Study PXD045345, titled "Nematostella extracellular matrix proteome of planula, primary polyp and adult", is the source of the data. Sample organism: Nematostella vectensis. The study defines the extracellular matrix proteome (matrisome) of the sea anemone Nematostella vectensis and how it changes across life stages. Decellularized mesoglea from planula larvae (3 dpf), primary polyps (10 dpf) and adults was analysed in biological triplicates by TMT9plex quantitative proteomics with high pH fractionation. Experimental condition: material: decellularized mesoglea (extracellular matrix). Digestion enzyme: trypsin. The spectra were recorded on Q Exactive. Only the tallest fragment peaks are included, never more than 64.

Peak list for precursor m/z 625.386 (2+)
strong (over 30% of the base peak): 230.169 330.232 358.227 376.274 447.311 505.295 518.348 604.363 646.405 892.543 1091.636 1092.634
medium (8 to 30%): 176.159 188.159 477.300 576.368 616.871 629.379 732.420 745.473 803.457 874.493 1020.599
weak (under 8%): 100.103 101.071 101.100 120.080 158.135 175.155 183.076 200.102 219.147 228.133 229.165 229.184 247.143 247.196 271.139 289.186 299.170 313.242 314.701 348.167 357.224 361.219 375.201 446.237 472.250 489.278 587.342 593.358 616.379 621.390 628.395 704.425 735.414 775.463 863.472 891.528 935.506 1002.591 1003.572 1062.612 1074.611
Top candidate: (+229.16)-QFVQAAK(+229.16) (very strong, 99%)
PTMs: a TMT 6/10/11-plex tag on the N-terminus and a TMT 6/10/11-plex tag on K7
Molecular formula: C52[13C]8H98N12[15N]2O14
Matched intensity: 74%
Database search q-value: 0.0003
Protein's organism: Nematostella vectensis
Residues whose order the peaks leave open: none
Explained peaks: 376.274 y1, 447.311 y2, 518.348 y3, 646.405 y4, 745.473 y5, 892.543 y6, 358.227 b1, 505.295 b2, 604.363 b3, 732.420 b4, 803.457 b5, 874.493 b6, 628.395 y4-H2O, 629.379 y4-NH3, 587.342 b3-NH3, 330.232 a1, 477.300 a2, 576.368 a3, 704.425 a4, 775.463 a5, 616.379 p-H2O++, 616.871 p-NH3++, 200.102 int(QA), 219.147 int(FV-CO), 228.133 int(VQ), 247.143 int(FV), 271.139 int(QAA), 299.170 int(VQA), 375.201 int(FVQ), 446.237 int(FVQA), 101.071 immonium Q, 120.080 immonium F, 230.169 whole tag